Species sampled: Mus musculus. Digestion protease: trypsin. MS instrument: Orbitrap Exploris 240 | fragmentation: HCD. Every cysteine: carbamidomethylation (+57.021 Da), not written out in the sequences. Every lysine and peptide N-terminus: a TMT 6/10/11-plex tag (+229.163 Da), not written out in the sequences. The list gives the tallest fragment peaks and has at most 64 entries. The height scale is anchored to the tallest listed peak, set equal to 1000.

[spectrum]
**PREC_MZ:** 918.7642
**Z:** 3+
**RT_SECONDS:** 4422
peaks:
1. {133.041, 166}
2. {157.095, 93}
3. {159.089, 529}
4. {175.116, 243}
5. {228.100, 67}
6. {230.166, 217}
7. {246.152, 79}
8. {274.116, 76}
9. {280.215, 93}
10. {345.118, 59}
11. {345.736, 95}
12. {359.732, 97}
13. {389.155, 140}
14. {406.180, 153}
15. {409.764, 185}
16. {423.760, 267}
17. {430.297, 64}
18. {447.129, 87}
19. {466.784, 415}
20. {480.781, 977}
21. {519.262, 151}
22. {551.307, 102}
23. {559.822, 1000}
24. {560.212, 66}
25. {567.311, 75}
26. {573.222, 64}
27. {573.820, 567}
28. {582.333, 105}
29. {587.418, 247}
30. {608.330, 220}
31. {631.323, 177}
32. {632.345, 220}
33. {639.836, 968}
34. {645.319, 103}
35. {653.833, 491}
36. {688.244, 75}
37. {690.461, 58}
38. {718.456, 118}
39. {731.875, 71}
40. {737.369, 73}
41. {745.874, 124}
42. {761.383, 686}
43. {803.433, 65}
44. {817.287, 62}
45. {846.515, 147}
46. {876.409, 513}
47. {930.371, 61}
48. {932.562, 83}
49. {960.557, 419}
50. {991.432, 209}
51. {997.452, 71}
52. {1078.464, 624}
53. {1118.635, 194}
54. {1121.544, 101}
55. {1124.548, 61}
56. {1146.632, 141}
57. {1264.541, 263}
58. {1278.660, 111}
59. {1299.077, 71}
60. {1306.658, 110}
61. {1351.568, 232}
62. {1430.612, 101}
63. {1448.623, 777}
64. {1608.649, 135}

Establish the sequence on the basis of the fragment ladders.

At charge 3+, a precursor m/z of 918.7642 gives a neutral mass of 2753.271 Da.

The y-ion series, read from the C-terminus, with a start of 19.018 (water plus a proton):
y1 175.116: +156.098 = R
y2 246.152: +71.036 = A
y3 406.180: +160.028 = C(+57.02)
y4 519.262: +113.082 = L/I
y5 632.345: +113.083 = L/I
y6 761.383: +129.038 = E
y7 876.409: +115.026 = D
y8 991.432: +115.023 = D
y9 1078.464: +87.032 = S
y10 1264.541: +186.077 = W
y11 1351.568: +87.027 = S
y12 1448.623: +97.055 = P
y13 1608.649: +160.026 = C(+57.02)
Last y ion to MH+: 1145.63 = a stretch of undetermined residues

b series, read from the N-terminus, beginning at a proton (1.007):
b1 587.418: +586.411 = K(+229.16) with the terminal +229.16
b2 718.456: +131.038 = M
b3 846.515: +128.059 = Q
b4 960.557: +114.042 = N
b5 1146.632: +186.075 = W
b6 1306.658: +160.026 = C(+57.02)

With a calculated mass of 2753.313 Da, KMQNWCPSWSDDEIICAR is the matched peptide. Caveat: nothing in these steps tells L from I.

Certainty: 0.99
Assigned peaks: 133.041 (C(cam) immonium), 159.089 (W immonium), 175.116 (y1), 230.166 (intact tag), 246.152 (y2), 274.116 (internal SW), 345.118 (internal CPS), 359.732 (b2(2+)), 389.155 (y3-NH3), 406.180 (y3), 423.760 (b3(2+)), 447.129 (internal SDDE), 480.781 (b4(2+)), 519.262 (y4), 573.222 (internal PSWSD), 573.820 (b5(2+)), 587.418 (b1), 632.345 (y5), 645.319 (b6-NH3(2+)), 653.833 (b6(2+)), 688.244 (internal PSWSDD), 690.461 (a2), 718.456 (b2), 745.874 (b8(2+)), 761.383 (y6), 846.515 (b3), 876.409 (y7), 932.562 (a4), 960.557 (b4), 991.432 (y8), 997.452 (b12(2+)), 1078.464 (y9), 1118.635 (a5), 1146.632 (b5), 1264.541 (y10), 1278.660 (a6), 1306.658 (b6), 1351.568 (y11), 1430.612 (y12-H2O), 1448.623 (y12), 1608.649 (y13)